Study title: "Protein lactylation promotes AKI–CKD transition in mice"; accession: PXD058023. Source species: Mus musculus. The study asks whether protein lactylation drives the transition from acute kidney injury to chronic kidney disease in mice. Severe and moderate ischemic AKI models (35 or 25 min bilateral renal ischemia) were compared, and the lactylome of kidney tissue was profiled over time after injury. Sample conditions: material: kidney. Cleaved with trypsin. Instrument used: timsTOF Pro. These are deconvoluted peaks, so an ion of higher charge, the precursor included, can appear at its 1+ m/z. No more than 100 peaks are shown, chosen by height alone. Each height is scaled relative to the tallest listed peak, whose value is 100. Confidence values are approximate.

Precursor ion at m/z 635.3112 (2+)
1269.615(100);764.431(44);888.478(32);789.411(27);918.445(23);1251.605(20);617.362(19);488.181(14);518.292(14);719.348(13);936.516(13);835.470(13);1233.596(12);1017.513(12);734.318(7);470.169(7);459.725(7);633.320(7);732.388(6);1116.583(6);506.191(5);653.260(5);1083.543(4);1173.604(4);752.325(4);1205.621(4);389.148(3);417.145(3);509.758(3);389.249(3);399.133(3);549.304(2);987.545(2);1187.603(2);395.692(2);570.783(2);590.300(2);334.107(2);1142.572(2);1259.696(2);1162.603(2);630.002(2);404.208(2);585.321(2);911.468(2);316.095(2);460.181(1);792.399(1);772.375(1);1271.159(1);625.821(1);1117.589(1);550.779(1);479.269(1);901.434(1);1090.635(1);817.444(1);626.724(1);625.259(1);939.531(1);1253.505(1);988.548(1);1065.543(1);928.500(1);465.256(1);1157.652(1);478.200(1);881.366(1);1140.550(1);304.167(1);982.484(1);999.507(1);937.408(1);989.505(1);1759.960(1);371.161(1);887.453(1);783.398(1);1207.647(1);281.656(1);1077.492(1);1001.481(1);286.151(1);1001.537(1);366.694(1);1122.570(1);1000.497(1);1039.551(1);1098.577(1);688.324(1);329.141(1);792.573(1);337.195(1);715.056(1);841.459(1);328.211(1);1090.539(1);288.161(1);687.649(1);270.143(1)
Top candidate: EGM(+15.99)TAFVEK(+86.04)R (confidence 0.90)
Mods: oxidation on M3 and hydroxyisobutyrylation on K9
Molecular formula: C54H88N14O19S
Calculated monoisotopic mass: 1268.6071 Da
Precursor mass error: +0.6 ppm
Explained intensity: 50%
Bonds covered: 7 of 9
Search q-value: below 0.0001
Protein match: Enoyl-CoA hydratase, mitochondrial (Echs1, Q8BH95)
Location: 274-283
Assignments:
389.25 y2
518.29 y3
617.36 y4
764.43 y5
835.47 y6
936.52 y7
1083.54 y8
334.11 b3
506.19 b5
653.26 b6
752.33 b7
881.37 b8
1065.54 y8-H2O
1122.57 y9-H2O
316.10 b3-H2O
417.15 b4-H2O
488.18 b5-H2O
734.32 b7-H2O
1077.49 b9-H2O
478.20 a5
1269.62 p